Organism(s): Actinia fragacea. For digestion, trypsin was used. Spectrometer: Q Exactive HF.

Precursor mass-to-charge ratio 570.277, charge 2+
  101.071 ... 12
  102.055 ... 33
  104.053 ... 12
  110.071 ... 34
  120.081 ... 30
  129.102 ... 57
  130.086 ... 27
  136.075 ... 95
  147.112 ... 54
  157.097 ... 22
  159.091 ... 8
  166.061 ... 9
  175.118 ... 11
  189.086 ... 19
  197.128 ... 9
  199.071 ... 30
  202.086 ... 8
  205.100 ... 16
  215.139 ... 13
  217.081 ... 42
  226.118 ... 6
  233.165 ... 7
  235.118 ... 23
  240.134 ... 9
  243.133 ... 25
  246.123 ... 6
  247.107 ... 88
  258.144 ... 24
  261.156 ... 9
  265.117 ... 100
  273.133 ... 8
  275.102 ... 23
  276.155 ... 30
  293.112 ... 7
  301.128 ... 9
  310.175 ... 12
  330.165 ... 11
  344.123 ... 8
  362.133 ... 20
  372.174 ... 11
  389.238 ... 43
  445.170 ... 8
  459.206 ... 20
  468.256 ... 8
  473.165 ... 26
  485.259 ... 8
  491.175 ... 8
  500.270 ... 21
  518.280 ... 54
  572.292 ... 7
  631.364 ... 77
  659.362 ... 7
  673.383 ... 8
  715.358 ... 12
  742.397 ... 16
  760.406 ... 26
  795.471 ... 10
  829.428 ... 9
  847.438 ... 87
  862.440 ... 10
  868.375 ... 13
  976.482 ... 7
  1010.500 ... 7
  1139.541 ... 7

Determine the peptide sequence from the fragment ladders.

Precursor record: m/z 570.277 | charge 2+ | neutral mass 1138.539 Da.

In the y series, reading runs from the C-terminus and begins at water plus a proton (19.018):
y1 147.112: +128.094 = K
y2 276.155: +129.043 = E
y3 389.238: +113.083 = L/I
y4 518.280: +129.042 = E
y5 631.364: +113.084 = L/I
y6 760.406: +129.042 = E
y7 847.438: +87.032 = S
y8 1010.500: +163.062 = Y
MH+ exceeds the last y ion by 129.05, corresponding to E

The peptide assignment is EYSEIELEK, for which the calculated mass is 1138.539 Da. The ladders do not distinguish L from I.

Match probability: 99%
Fragment matches:
y1 147.112
y2 276.155
y3 389.238
y4 518.280
y5 631.364
y6 760.406
y7 847.438
y8 1010.500
b2 293.112
y1-H2O 129.102
y1-NH3 130.086
y2-H2O 258.144
y4-H2O 500.270
y6-H2O 742.397
y7-H2O 829.428
b2-H2O 275.102
b3-H2O 362.133
b4-H2O 491.175
a1 102.055
a2 265.117
precursor 1139.541
internal SE-CO 189.086
internal SE-H2O 199.071
internal EI-CO 215.139
internal SE 217.081
internal EI 243.133
internal SEI 330.165
internal EIE 372.174
internal SEIE 459.206
internal EIEL 485.259
imm(Y) 136.075